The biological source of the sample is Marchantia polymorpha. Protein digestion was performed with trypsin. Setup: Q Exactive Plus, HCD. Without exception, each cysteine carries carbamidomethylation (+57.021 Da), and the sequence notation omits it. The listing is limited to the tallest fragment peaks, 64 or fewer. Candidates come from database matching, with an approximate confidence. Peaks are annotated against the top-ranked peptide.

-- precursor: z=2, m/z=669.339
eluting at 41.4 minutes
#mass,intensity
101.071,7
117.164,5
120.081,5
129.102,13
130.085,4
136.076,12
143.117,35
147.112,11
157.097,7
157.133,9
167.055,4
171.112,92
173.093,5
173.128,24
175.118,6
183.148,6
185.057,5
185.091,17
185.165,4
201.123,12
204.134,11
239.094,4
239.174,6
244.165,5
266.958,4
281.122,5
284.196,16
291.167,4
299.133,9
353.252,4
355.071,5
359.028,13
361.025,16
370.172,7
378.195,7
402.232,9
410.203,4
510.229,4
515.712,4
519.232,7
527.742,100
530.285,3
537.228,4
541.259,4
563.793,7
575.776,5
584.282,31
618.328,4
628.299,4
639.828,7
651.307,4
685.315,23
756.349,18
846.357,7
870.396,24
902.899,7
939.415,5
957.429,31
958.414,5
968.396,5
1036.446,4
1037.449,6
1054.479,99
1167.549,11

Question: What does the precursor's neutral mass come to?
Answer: Subtract 1.00728 from the m/z and multiply the result by 2: 1336.663 Da.

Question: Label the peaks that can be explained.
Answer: 129.102 y1-H2O+; 130.085 y1-NH3+; 136.076 imm. Y; 143.117 a2+; 147.112 y1+; 157.097 internal-PS-CO; 171.112 b2+; 185.091 internal-PS; 204.134 y2+; 281.122 internal-PSN-H2O; 284.196 b3+; 291.167 y3+; 299.133 internal-PSN; 370.172 y8-NH3++; 378.195 y4+; 519.232 y11-NH3++; 527.742 y11++; 541.259 y5+; 575.776 y12-NH3++; 584.282 y12++; 628.299 y6+; 685.315 y7+; 756.349 y8+; 870.396 y9+; 939.415 y10-H2O+; 957.429 y10+; 1037.449 y11-NH3+; 1054.479 y11+; 1167.549 y12+

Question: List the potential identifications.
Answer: AVLPSNAGSYSSGK
Confidence: 99%

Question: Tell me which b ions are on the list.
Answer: b2 and b3.

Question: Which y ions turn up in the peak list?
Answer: y1, y2, y3, y4, y5, y6, y7, y8, y9, y10, y11 and y12.